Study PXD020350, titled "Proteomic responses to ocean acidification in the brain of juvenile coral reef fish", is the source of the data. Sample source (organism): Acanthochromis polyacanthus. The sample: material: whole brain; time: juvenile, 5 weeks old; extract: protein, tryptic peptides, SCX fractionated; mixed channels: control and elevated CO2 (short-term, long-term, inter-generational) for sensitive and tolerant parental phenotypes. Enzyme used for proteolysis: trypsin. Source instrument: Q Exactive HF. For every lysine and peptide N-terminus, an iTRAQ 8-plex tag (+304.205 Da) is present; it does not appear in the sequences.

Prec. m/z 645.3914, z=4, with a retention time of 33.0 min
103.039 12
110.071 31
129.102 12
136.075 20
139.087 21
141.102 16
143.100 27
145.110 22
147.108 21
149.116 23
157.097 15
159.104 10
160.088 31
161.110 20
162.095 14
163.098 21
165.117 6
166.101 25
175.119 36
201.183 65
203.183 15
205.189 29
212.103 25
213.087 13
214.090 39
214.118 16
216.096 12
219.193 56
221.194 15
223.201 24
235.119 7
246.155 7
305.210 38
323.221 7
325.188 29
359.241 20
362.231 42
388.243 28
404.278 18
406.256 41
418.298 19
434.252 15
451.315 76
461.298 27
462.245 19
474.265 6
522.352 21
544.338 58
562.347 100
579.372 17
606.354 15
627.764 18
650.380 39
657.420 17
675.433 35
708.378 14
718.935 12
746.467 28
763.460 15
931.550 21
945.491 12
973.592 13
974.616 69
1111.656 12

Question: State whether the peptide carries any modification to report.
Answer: No.

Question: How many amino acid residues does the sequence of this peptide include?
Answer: 20 residues.

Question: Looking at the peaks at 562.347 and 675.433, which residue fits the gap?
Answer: Measured gap 113.086 versus residue mass 113.084: a match to leucine or isoleucine (L/I).

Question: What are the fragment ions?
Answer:
110.071,imm H
214.118,internal-GGV
305.210,cleaved tag
325.188,internal-LPN
362.231,b1
451.315,y1
461.298,b2
462.245,internal-PNIH
522.352,y2
544.338,b3-H2O
562.347,b3
657.420,b4-H2O
675.433,b4
746.467,b5
931.550,b8
974.616,y6
1111.656,y7

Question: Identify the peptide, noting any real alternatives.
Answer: GVTIAAGGVLPNIHPELLAK
Est. probability: 99%
Competing matches: none

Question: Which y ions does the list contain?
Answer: y1, y2, y6 and y7.

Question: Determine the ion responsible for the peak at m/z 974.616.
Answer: m/z: 974.616 | Ion: y6 | Description: the last 6 residues (PELLAK), charge 1+

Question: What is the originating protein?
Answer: MacroH2A.1 histone (A0A3Q1FLJ8), residues 97 to 116; it is shared, with other genes numbering 1.